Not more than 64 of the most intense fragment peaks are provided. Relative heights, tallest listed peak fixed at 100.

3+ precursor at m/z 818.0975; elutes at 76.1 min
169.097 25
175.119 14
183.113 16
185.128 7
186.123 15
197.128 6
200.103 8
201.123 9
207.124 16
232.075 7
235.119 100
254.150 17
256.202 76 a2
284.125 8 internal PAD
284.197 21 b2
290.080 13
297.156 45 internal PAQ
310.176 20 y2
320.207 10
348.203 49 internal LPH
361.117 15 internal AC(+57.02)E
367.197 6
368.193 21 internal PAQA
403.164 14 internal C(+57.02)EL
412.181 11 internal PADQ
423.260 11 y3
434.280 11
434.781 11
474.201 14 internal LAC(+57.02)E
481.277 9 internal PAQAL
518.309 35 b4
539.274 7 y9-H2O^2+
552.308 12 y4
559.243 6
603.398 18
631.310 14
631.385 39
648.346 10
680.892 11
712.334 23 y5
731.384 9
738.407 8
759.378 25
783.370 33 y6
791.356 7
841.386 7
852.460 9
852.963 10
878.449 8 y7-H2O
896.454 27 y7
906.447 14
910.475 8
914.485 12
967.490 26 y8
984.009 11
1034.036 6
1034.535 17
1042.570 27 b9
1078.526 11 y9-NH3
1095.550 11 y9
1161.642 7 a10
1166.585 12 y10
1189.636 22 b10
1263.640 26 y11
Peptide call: (+57.02)-LLPHIPADQFPAQALAC(+57.02)ELYK (moderate)

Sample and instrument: Sample species: Escherichia coli. Enzymatic digestion was performed using trypsin. Fragmentation by HCD; spectra measured on Q Exactive.